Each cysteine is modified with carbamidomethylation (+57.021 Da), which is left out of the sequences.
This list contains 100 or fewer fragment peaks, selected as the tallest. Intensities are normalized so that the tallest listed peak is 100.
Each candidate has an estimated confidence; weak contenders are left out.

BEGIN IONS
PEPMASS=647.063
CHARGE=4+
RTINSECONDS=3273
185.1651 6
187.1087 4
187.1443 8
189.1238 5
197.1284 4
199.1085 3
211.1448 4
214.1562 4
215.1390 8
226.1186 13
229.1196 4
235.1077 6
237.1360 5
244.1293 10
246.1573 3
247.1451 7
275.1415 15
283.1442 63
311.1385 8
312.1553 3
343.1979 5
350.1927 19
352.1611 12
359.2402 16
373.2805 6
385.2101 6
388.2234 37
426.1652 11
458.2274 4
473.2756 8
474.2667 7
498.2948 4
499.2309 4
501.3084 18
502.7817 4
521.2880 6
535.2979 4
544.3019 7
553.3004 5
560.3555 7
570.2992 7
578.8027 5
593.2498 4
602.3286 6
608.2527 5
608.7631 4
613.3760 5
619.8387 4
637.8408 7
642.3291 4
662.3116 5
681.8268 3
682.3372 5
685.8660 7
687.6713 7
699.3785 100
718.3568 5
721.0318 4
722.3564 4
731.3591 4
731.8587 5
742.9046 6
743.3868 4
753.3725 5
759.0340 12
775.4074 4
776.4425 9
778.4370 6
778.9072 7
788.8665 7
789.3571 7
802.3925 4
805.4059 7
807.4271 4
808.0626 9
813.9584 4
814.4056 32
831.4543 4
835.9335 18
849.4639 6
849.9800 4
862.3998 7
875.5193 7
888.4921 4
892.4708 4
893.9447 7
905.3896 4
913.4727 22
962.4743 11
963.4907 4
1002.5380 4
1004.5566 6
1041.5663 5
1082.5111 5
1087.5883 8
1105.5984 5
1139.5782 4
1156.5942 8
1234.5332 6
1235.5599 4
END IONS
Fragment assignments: 187.1443 internal TL-CO, 197.1284 internal TL-H2O, 215.1390 internal TL, 226.1186 internal PQ, 229.1196 internal LD, 237.1360 internal VH, 244.1293 internal DK, 246.1573 y2, 283.1442 a2, 311.1385 b2, 312.1553 internal VDP, 343.1979 internal DKV, 350.1927 y6++, 352.1611 internal DVH, 359.2402 y3, 426.1652 b3, 458.2274 internal DKVD, 474.2667 y4, 499.2309 internal FDVH, 521.2880 y9++, 578.8027 y10++, 602.3286 y5, 608.2527 b10++, 685.8660 y12++, 687.6713 y18+++, 699.3785 y6, 743.3868 y13++, 759.0340 y20+++, 778.9072 y14++, 808.0626 y21+++, 814.4056 y7, 893.9447 y16++, 913.4727 y8, 962.4743 y17++, 1041.5663 y9, 1139.5782 y10-NH3, 1156.5942 y10
Top candidate: YFDVHHTEADTLDKVDPQDLAR [0.99]
Modifications: none | Monoisotopic mass: 2584.2194 Da | Bond coverage: 18 of 21 | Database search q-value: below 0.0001 | Protein match: Carboxypeptidase Q (MXAN_0100, Q1DG40) | Position in protein: 435-456 | Precursor neutral mass: 2584.223 Da

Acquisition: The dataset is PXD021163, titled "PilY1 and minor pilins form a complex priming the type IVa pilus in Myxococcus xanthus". This one is from Myxococcus xanthus DK 1622. Sample conditions: strain: DK1622 derivative. Digestion: trypsin. MS/MS acquired on Q Exactive.